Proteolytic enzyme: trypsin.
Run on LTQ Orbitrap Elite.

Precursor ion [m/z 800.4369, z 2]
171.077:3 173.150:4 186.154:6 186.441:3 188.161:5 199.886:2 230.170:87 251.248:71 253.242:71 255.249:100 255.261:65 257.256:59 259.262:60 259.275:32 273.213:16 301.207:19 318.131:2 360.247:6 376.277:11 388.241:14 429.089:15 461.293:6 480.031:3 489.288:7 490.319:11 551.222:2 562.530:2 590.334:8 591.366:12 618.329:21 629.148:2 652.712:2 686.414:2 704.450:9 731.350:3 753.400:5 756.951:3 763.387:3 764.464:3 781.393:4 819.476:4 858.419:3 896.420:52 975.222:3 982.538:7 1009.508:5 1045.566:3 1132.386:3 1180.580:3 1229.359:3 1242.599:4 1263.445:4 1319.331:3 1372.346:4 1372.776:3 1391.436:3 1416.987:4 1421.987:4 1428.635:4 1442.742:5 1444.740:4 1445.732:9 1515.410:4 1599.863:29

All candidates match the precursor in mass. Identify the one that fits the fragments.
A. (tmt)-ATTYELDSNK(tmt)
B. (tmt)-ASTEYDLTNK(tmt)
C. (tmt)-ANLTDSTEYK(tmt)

Answer B: (tmt)-ASTEYDLTNK(tmt).

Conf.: near certain, 99%
Assigned peaks: 230.17 (intact tag), 273.21 (a1+), 301.21 (b1+), 318.13 (int. STE), 360.25 (a2+), 376.28 (y1+), 388.24 (b2+), 461.29 (a3+), 489.29 (b3+), 490.32 (y2+), 590.33 (a4+), 591.37 (y3+), 618.33 (b4+), 704.45 (y4+), 753.40 (a5+), 763.39 (b5-H2O+), 781.39 (b5+), 819.48 (y5+), 896.42 (b6+), 982.54 (y6+), 1009.51 (b7+), 1599.86 (precursor+)